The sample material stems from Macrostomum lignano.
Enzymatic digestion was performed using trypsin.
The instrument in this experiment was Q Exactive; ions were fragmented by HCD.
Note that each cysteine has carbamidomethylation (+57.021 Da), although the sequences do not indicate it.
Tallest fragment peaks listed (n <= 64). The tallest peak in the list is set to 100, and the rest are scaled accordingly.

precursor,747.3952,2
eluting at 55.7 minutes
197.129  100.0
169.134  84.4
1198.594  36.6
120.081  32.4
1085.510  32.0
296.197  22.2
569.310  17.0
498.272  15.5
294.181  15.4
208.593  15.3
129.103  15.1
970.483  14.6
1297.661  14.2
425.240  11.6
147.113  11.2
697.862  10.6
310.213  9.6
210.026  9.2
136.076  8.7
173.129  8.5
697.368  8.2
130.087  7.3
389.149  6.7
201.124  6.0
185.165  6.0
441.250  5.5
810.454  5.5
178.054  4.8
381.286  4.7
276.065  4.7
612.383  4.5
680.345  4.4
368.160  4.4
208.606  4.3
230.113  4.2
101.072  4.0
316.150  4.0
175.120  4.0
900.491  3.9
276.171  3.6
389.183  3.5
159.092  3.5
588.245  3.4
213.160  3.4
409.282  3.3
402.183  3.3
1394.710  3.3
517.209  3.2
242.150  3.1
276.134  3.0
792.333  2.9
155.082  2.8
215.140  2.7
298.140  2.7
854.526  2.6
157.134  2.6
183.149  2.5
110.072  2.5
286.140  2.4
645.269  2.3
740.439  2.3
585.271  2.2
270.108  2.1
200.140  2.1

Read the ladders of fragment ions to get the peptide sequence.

The precursor appears at m/z 747.3952 with charge 2+; its neutral mass is 1492.776 Da.

y ions: C-terminus first, starting mass water plus a proton (19.018):
y1 147.113: +128.095 = K
y2 294.181: +147.068 = F
y3 441.250: +147.069 = F
y4 498.272: +57.022 = G
y5 569.310: +71.038 = A
y6 697.368: +128.058 = Q
y7 810.454: +113.086 = L/I
y8 970.483: +160.029 = C(+57.02)
y9 1085.510: +115.027 = D
y10 1198.594: +113.084 = L/I
y11 1297.661: +99.067 = V
y12 1394.710: +97.049 = P
Subtracting the last y ion from MH+: 99.07 = V

Reading the b ions from the N-terminus, with a proton (1.007) as the start:
b2 197.129: +196.122 = a gap that may be P + V (this step gives no order)
b3 296.197: +99.068 = V
b4 409.282: +113.085 = L/I

The spectrum matches VPVIDCLQAGFFK, whose calculated mass is 1492.775 Da. Caveat: nothing in these steps tells L from I.

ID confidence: confident, 99%
Assignments: imm Q at 101.072 | imm F at 120.081 | y1-H2O at 129.103 | y1-NH3 at 130.087 | y1 at 147.113 | a2 at 169.134 | internal-VI-CO at 185.165 | b2 at 197.129 | internal-VI at 213.160 | internal-LQ at 242.150 | internal-DC at 276.065 | internal-AGF at 276.134 | y2-H2O at 276.171 | y2 at 294.181 | b3 at 296.197 | internal-PVI at 310.213 | a4 at 381.286 | internal-IDC at 389.149 | internal-CLQ at 402.183 | b4 at 409.282 | internal-PVID at 425.240 | y3 at 441.250 | y4 at 498.272 | internal-DCLQ at 517.209 | y5 at 569.310 | internal-PVIDC at 585.271 | y6-NH3 at 680.345 | y6 at 697.368 | y12++ at 697.862 | y7 at 810.454 | y8 at 970.483 | y9 at 1085.510 | y10 at 1198.594 | y11 at 1297.661 | y12 at 1394.710